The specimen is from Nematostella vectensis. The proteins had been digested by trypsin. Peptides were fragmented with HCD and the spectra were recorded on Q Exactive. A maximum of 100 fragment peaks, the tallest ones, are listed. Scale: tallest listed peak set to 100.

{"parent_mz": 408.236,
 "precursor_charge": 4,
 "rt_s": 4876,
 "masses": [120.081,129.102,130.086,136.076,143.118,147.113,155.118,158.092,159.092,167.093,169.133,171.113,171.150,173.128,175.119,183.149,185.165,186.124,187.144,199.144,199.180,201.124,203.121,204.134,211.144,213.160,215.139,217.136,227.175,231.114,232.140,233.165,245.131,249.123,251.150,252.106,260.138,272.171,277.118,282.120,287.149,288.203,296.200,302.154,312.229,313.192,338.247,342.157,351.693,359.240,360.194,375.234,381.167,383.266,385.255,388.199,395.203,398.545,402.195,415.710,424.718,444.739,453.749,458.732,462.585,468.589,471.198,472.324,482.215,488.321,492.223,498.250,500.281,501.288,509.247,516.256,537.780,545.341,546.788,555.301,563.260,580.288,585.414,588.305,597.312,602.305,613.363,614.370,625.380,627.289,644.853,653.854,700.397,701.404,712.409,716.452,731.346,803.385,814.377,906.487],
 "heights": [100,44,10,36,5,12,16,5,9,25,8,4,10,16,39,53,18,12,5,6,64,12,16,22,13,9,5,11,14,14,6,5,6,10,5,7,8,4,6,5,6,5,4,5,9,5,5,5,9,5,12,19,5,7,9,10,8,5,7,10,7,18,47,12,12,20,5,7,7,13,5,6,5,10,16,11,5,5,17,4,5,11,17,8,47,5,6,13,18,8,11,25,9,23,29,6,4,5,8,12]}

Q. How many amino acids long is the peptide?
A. Residues: 13.

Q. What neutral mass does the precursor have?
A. M = (m/z − 1.00728) × 4 = 1628.915 Da.

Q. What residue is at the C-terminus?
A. Residue: arginine (R).

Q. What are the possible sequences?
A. LLPLTWH(+57.02)SHISLR 90%

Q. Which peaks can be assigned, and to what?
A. 175.119 y1 +R, 288.203 y2 +L, 375.234 y3 +S, 488.321 y4 +I, 625.380 y5 +H, 313.192 y5(2+), 712.409 y6 +S, 906.487 y7 +H(+57.02), 453.749 y7(2+), 546.788 y8(2+) +W, 597.312 y9(2+) +T, 398.545 y9(3+), 653.854 y10(2+) +L, 468.589 y11(3+) +P, 351.693 y11(4+), 227.175 b2 +LL, 158.092 y1-NH3, 444.739 y7-H2O(2+), 537.780 y8-H2O(2+), 588.305 y9-H2O(2+), 644.853 y10-H2O(2+), 199.180 a2, 482.215 int. TWH(+57.02), 159.092 imm(W)